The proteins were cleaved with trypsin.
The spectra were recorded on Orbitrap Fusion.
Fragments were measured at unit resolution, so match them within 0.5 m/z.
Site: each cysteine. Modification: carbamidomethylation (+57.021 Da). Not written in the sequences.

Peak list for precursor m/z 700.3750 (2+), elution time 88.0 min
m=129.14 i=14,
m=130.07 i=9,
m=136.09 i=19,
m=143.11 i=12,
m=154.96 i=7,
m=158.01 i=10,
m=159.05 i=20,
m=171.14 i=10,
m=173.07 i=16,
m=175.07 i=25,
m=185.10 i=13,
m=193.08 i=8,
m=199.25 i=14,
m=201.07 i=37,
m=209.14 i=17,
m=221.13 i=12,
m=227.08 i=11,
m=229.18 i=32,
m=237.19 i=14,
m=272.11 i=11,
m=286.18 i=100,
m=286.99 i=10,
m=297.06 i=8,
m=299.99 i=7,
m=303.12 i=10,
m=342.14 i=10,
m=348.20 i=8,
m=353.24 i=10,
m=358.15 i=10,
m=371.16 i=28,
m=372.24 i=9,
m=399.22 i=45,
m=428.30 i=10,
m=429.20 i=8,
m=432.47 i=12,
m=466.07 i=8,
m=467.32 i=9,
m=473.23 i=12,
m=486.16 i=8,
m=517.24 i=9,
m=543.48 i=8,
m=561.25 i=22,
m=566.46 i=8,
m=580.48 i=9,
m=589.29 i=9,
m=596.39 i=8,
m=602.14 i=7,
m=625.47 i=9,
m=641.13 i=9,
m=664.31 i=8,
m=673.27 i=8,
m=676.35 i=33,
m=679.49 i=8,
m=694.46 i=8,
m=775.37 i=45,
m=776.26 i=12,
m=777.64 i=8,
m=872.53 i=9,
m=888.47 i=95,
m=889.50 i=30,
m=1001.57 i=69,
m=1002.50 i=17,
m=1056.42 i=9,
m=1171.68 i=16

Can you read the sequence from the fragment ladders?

Precursor m/z = 700.3750, charge = 2+, neutral mass = 1398.735 Da.

y-ion ladder, read starting at the C-terminus, from H2O plus a proton (19.018):
y1 175.07: +156.05 = R
y2 303.12: +128.05 = K/Q
y4 561.25: +258.13 = possibly E + E
y5 676.35: +115.10 = D
y6 775.37: +99.02 = V
y7 888.47: +113.10 = L/I
y8 1001.57: +113.10 = L/I
y10 1171.68: +170.11 = a mass that would fit A + V, or G + L/I
Gap between the last y ion and the whole peptide (MH+): 228.06 = a mass that would fit D + L/I, or E + V, or M + P, or N + N

b series, N-terminal residue first, counted from a proton (1.007):
b2 229.18: +228.17 = a mass that would fit D + L/I, or E + V, or M + P, or N + N
b3 286.18: +57.00 = G
b4 399.22: +113.04 = L/I
b6 625.47: +226.25 = a mass that would fit E + P, or L/I + L/I

That gives {228.17}GLLLVD{258.13}(K/Q)R; these steps do not settle the rest. Read L as L or I.

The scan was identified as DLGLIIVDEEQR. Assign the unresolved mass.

Gap 228.17 -> DL (228.111)
Gap 258.13 -> EE (258.085)
Peptide mass: 1398.735 Da (calculated).

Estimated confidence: high, 99%
Fragment matches:
ion	m/z
y1	175.07
a2	201.07
b2	229.18
b3	286.18
y2	303.12
b4	399.22
y4	561.25
b6	625.47
y5	676.35
y6	775.37
y6 13C	776.26
y7	888.47
y7 13C	889.50
y8	1001.57
y8 13C	1002.50
y10	1171.68